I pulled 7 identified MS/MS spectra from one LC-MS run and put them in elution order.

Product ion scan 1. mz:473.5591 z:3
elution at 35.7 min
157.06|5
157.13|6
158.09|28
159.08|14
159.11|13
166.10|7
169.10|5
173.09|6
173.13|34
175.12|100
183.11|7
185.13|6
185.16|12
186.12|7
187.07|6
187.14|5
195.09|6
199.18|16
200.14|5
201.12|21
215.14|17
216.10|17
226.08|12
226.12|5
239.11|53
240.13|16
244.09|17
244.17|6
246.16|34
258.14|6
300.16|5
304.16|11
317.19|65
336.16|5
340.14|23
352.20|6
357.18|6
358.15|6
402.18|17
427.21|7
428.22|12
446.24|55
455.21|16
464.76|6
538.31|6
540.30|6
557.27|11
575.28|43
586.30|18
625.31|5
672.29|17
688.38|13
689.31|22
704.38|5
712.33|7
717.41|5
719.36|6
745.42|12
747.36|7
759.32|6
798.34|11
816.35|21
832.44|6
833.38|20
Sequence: HTYAIGSNEEAAR (99%)
Matched peaks:
157.06|5 <none>
157.13|6 <internal AI-CO>
158.09|28 <y1-NH3>
159.08|14 <none>
159.11|13 <none>
166.10|7 <none>
169.10|5 <none>
173.09|6 <none>
173.13|34 <none>
175.12|100 <y1>
183.11|7 <none>
185.13|6 <internal AI>
185.16|12 <none>
186.12|7 <none>
187.07|6 <none>
187.14|5 <none>
195.09|6 <none>
199.18|16 <none>
200.14|5 <none>
201.12|21 <none>
215.14|17 <none>
216.10|17 <internal NE-CO>
226.08|12 <internal NE-H2O>
226.12|5 <none>
239.11|53 <b2>
240.13|16 <internal IGS-H2O>
244.09|17 <internal NE>
244.17|6 <none>
246.16|34 <y2>
258.14|6 <internal IGS>
300.16|5 <y3-NH3>
304.16|11 <none>
317.19|65 <y3>
336.16|5 <y6-H2O++>
340.14|23 <none>
352.20|6 <none>
357.18|6 <none>
358.15|6 <none>
402.18|17 <b3>
427.21|7 <none>
428.22|12 <y4-H2O>
446.24|55 <y4>
455.21|16 <b4-H2O>
464.76|6 <none>
538.31|6 <none>
540.30|6 <none>
557.27|11 <y5-H2O>
575.28|43 <y5>
586.30|18 <b5>
625.31|5 <b6-H2O>
672.29|17 <y6-NH3>
688.38|13 <none>
689.31|22 <y6>
704.38|5 <none>
712.33|7 <b7-H2O>
717.41|5 <none>
719.36|6 <none>
745.42|12 <none>
747.36|7 <none>
759.32|6 <y7-NH3>
798.34|11 <none>
816.35|21 <y8-NH3>
832.44|6 <none>
833.38|20 <y8>

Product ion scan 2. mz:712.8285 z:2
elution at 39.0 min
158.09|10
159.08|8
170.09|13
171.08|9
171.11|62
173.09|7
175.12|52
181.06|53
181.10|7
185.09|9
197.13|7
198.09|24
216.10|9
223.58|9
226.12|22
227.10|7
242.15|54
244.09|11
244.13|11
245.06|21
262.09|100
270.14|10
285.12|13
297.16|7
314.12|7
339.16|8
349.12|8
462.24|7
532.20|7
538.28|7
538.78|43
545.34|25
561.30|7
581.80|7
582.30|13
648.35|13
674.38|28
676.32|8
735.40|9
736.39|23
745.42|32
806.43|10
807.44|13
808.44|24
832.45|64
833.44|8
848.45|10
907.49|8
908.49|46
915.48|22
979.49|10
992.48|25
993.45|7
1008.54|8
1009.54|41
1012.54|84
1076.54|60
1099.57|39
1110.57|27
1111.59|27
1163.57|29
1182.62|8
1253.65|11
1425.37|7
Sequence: NM[Oxidation]SPM[Oxidation]SAEATVVR (99%)
Matched peaks:
158.09|10 <y1-NH3>
159.08|8 <none>
170.09|13 <none>
171.08|9 <none>
171.11|62 <none>
173.09|7 <none>
175.12|52 <y1>
181.06|53 <none>
181.10|7 <none>
185.09|9 <none>
197.13|7 <none>
198.09|24 <b2-CH4SO>
216.10|9 <none>
223.58|9 <none>
226.12|22 <none>
227.10|7 <none>
242.15|54 <none>
244.09|11 <none>
244.13|11 <none>
245.06|21 <b2-NH3>
262.09|100 <b2>
270.14|10 <none>
285.12|13 <b3-CH4SO>
297.16|7 <none>
314.12|7 <none>
339.16|8 <none>
349.12|8 <b3>
462.24|7 <none>
532.20|7 <none>
538.28|7 <none>
538.78|43 <y10++>
545.34|25 <y5>
561.30|7 <none>
581.80|7 <none>
582.30|13 <none>
648.35|13 <none>
674.38|28 <y6>
676.32|8 <none>
735.40|9 <none>
736.39|23 <none>
745.42|32 <y7>
806.43|10 <none>
807.44|13 <none>
808.44|24 <none>
832.45|64 <y8>
833.44|8 <none>
848.45|10 <none>
907.49|8 <none>
908.49|46 <none>
915.48|22 <y9-CH4SO>
979.49|10 <y9>
992.48|25 <none>
993.45|7 <none>
1008.54|8 <none>
1009.54|41 <none>
1012.54|84 <y10-CH4SO>
1076.54|60 <y10>
1099.57|39 <y11-CH4SO>
1110.57|27 <none>
1111.59|27 <none>
1163.57|29 <y11>
1182.62|8 <none>
1253.65|11 <none>
1425.37|7 <none>

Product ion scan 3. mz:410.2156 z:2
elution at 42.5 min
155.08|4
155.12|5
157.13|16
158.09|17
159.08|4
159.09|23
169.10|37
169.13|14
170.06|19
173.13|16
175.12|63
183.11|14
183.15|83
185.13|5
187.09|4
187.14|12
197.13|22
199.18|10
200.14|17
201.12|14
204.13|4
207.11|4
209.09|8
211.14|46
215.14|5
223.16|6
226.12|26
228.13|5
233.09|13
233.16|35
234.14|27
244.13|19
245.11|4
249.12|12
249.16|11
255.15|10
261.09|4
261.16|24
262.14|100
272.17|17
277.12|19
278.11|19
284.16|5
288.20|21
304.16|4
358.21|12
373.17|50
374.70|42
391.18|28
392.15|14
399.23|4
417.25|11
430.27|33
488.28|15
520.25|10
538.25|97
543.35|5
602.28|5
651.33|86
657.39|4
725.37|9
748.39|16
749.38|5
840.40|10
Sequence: APLFEDK (98%)
Matched peaks:
155.08|4 <none>
155.12|5 <none>
157.13|16 <none>
158.09|17 <none>
159.08|4 <none>
159.09|23 <none>
169.10|37 <b2>
169.13|14 <none>
170.06|19 <none>
173.13|16 <none>
175.12|63 <none>
183.11|14 <none>
183.15|83 <none>
185.13|5 <none>
187.09|4 <none>
187.14|12 <none>
197.13|22 <none>
199.18|10 <none>
200.14|17 <none>
201.12|14 <none>
204.13|4 <none>
207.11|4 <none>
209.09|8 <none>
211.14|46 <none>
215.14|5 <none>
223.16|6 <none>
226.12|26 <none>
228.13|5 <none>
233.09|13 <none>
233.16|35 <none>
234.14|27 <none>
244.13|19 <y2-H2O>
245.11|4 <y2-NH3>
249.12|12 <none>
249.16|11 <none>
255.15|10 <none>
261.09|4 <none>
261.16|24 <none>
262.14|100 <y2>
272.17|17 <none>
277.12|19 <none>
278.11|19 <none>
284.16|5 <none>
288.20|21 <none>
304.16|4 <none>
358.21|12 <internal PLF>
373.17|50 <y3-H2O>
374.70|42 <y6++>
391.18|28 <y3>
392.15|14 <internal FED>
399.23|4 <none>
417.25|11 <none>
430.27|33 <none>
488.28|15 <none>
520.25|10 <none>
538.25|97 <y4>
543.35|5 <none>
602.28|5 <none>
651.33|86 <y5>
657.39|4 <none>
725.37|9 <none>
748.39|16 <y6>
749.38|5 <none>
840.40|10 <none>

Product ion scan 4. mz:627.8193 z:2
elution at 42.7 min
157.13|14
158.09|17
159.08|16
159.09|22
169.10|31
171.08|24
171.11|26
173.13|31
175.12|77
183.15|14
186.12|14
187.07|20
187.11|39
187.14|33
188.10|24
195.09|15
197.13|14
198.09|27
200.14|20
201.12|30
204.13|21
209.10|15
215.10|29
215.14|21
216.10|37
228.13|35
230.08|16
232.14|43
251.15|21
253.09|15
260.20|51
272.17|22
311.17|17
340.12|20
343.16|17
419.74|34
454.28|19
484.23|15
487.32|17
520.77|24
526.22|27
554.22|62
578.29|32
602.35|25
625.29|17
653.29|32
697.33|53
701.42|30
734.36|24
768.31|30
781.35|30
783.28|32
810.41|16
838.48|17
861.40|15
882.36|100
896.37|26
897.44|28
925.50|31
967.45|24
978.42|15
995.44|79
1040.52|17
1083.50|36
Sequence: VDSDHVDNLIK (99%)
Matched peaks:
157.13|14 <none>
158.09|17 <none>
159.08|16 <none>
159.09|22 <none>
169.10|31 <none>
171.08|24 <none>
171.11|26 <none>
173.13|31 <none>
175.12|77 <none>
183.15|14 <none>
186.12|14 <none>
187.07|20 <none>
187.11|39 <a2>
187.14|33 <none>
188.10|24 <none>
195.09|15 <none>
197.13|14 <none>
198.09|27 <none>
200.14|20 <none>
201.12|30 <none>
204.13|21 <none>
209.10|15 <none>
215.10|29 <b2>
215.14|21 <none>
216.10|37 <none>
228.13|35 <none>
230.08|16 <none>
232.14|43 <none>
251.15|21 <none>
253.09|15 <none>
260.20|51 <y2>
272.17|22 <none>
311.17|17 <none>
340.12|20 <internal SDH>
343.16|17 <internal DNL>
419.74|34 <y7++>
454.28|19 <none>
484.23|15 <none>
487.32|17 <y4>
520.77|24 <y9++>
526.22|27 <a5>
554.22|62 <b5>
578.29|32 <y10++>
602.35|25 <y5>
625.29|17 <a6>
653.29|32 <b6>
697.33|53 <none>
701.42|30 <y6>
734.36|24 <none>
768.31|30 <b7>
781.35|30 <none>
783.28|32 <none>
810.41|16 <none>
838.48|17 <y7>
861.40|15 <none>
882.36|100 <b8>
896.37|26 <none>
897.44|28 <none>
925.50|31 <none>
967.45|24 <a9>
978.42|15 <b9-NH3>
995.44|79 <b9>
1040.52|17 <none>
1083.50|36 <none>

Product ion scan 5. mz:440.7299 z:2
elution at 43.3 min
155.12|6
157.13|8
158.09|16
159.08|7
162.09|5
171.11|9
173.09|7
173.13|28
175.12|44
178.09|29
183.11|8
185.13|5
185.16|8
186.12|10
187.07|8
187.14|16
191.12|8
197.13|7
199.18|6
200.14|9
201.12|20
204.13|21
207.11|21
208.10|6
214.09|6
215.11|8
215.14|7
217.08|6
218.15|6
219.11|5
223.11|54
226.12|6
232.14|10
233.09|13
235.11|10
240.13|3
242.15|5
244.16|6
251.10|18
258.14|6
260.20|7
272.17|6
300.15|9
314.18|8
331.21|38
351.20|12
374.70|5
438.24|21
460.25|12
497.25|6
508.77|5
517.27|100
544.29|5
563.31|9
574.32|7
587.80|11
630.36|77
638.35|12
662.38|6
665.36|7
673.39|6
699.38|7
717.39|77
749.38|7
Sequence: YSLGEVGR (99%)
Matched peaks:
155.12|6 <none>
157.13|8 <none>
158.09|16 <y1-NH3>
159.08|7 <internal GE-CO>
162.09|5 <none>
171.11|9 <internal LG>
173.09|7 <none>
173.13|28 <internal SL-CO>
175.12|44 <y1>
178.09|29 <none>
183.11|8 <internal SL-H2O>
185.13|5 <none>
185.16|8 <none>
186.12|10 <none>
187.07|8 <internal GE>
187.14|16 <none>
191.12|8 <none>
197.13|7 <none>
199.18|6 <none>
200.14|9 <none>
201.12|20 <internal SL>
204.13|21 <none>
207.11|21 <none>
208.10|6 <none>
214.09|6 <none>
215.11|8 <y2-NH3>
215.14|7 <none>
217.08|6 <none>
218.15|6 <none>
219.11|5 <none>
223.11|54 <a2>
226.12|6 <none>
232.14|10 <y2>
233.09|13 <b2-H2O>
235.11|10 <none>
240.13|3 <internal SLG-H2O>
242.15|5 <none>
244.16|6 <none>
251.10|18 <b2>
258.14|6 <internal SLG>
260.20|7 <none>
272.17|6 <none>
300.15|9 <internal LGE>
314.18|8 <y3-NH3>
331.21|38 <y3>
351.20|12 <none>
374.70|5 <none>
438.24|21 <none>
460.25|12 <y4>
497.25|6 <none>
508.77|5 <none>
517.27|100 <y5>
544.29|5 <none>
563.31|9 <none>
574.32|7 <none>
587.80|11 <none>
630.36|77 <y6>
638.35|12 <none>
662.38|6 <none>
665.36|7 <none>
673.39|6 <none>
699.38|7 <y7-H2O>
717.39|77 <y7>
749.38|7 <none>

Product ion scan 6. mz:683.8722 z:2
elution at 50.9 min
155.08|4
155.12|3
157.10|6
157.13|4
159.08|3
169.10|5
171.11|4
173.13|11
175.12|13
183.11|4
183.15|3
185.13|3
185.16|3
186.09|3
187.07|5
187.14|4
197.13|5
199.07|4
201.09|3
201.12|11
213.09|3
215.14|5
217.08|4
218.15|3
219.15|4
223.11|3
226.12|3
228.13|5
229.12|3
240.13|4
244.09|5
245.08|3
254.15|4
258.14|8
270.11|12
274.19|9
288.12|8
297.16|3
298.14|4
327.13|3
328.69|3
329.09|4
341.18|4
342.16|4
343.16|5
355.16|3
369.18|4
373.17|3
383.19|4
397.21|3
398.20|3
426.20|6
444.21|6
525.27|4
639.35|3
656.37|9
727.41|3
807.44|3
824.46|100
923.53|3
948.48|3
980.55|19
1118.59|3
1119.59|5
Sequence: ADTVGVPAPGVEVR (99%)
Matched peaks:
155.08|4 <internal PG>
155.12|3 <none>
157.10|6 <internal VG>
157.13|4 <none>
159.08|3 <a2>
169.10|5 <internal PA>
171.11|4 <none>
173.13|11 <internal TV-CO>
175.12|13 <y1>
183.11|4 <internal TV-H2O>
183.15|3 <none>
185.13|3 <none>
185.16|3 <none>
186.09|3 <none>
187.07|5 <b2>
187.14|4 <none>
197.13|5 <internal VP>
199.07|4 <internal DT-H2O>
201.09|3 <none>
201.12|11 <internal TV>
213.09|3 <none>
215.14|5 <none>
217.08|4 <internal DT>
218.15|3 <none>
219.15|4 <none>
223.11|3 <none>
226.12|3 <internal APG>
228.13|5 <none>
229.12|3 <internal VE>
240.13|4 <internal TVG-H2O>
244.09|5 <none>
245.08|3 <none>
254.15|4 <internal GVP>
258.14|8 <internal TVG>
270.11|12 <b3-H2O>
274.19|9 <y2>
288.12|8 <b3>
297.16|3 <none>
298.14|4 <none>
327.13|3 <none>
328.69|3 <none>
329.09|4 <none>
341.18|4 <none>
342.16|4 <none>
343.16|5 <none>
355.16|3 <none>
369.18|4 <b4-H2O>
373.17|3 <internal DTVG>
383.19|4 <internal PGVE>
397.21|3 <none>
398.20|3 <none>
426.20|6 <b5-H2O>
444.21|6 <b5>
525.27|4 <b6-H2O>
639.35|3 <y6-NH3>
656.37|9 <y6>
727.41|3 <y7>
807.44|3 <y8-NH3>
824.46|100 <y8>
923.53|3 <y9>
948.48|3 <none>
980.55|19 <y10>
1118.59|3 <none>
1119.59|5 <none>

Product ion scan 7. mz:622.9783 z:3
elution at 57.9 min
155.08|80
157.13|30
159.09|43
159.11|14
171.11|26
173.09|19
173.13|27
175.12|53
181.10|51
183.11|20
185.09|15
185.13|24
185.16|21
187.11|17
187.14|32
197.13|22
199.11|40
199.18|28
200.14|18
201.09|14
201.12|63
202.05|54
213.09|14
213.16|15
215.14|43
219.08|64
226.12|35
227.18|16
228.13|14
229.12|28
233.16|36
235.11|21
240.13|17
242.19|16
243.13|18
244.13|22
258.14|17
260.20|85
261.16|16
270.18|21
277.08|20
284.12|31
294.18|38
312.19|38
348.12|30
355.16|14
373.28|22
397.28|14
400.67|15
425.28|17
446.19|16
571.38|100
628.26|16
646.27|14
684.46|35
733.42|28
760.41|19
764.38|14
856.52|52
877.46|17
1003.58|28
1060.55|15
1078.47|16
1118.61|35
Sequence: AM[Oxidation]EASDKDFGDLPLTLK (98%)
Matched peaks:
155.08|80 <b2-CH4SO>
157.13|30 <none>
159.09|43 <none>
159.11|14 <none>
171.11|26 <none>
173.09|19 <none>
173.13|27 <none>
175.12|53 <none>
181.10|51 <none>
183.11|20 <none>
185.09|15 <none>
185.13|24 <none>
185.16|21 <none>
187.11|17 <none>
187.14|32 <none>
197.13|22 <none>
199.11|40 <none>
199.18|28 <none>
200.14|18 <none>
201.09|14 <none>
201.12|63 <none>
202.05|54 <none>
213.09|14 <none>
213.16|15 <none>
215.14|43 <none>
219.08|64 <b2>
226.12|35 <none>
227.18|16 <none>
228.13|14 <none>
229.12|28 <none>
233.16|36 <none>
235.11|21 <none>
240.13|17 <none>
242.19|16 <y2-H2O>
243.13|18 <none>
244.13|22 <none>
258.14|17 <none>
260.20|85 <y2>
261.16|16 <none>
270.18|21 <none>
277.08|20 <none>
284.12|31 <b3-CH4SO>
294.18|38 <internal PLT-H2O>
312.19|38 <internal PLT>
348.12|30 <b3>
355.16|14 <b4-CH4SO>
373.28|22 <none>
397.28|14 <none>
400.67|15 <none>
425.28|17 <internal LPLT>
446.19|16 <internal SDKD>
571.38|100 <y5>
628.26|16 <none>
646.27|14 <none>
684.46|35 <y6>
733.42|28 <none>
760.41|19 <y14++>
764.38|14 <none>
856.52|52 <y8>
877.46|17 <none>
1003.58|28 <y9>
1060.55|15 <none>
1078.47|16 <none>
1118.61|35 <y10>

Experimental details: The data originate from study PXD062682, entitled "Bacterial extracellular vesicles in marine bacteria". Survey of bacterial extracellular vesicles (BEVs) in surface waters along a South Pacific Ocean transect, comparing BEV protein cargo with the cellular metaproteome across oceanic provinces (upwelling, transition, gyre, western region). Seawater (~6 m) pre-filtered at 3 µm; cells collected on 0.22 µm filters; filtrate concentrated by tangential flow filtration (100 kDa), BEVs purified on an iodixanol gradient; proteins TCA-precipitated, reduced, alkylated, trypsin-digested; label-free LC-MS/MS on Q Exactive. Conditions of this sample: organism: marine metagenome; setting: surface seawater, about 6 m depth, South Pacific Ocean. Protease for the digest: trypsin. Fragmentation: HCD; instrument: Q Exactive HF.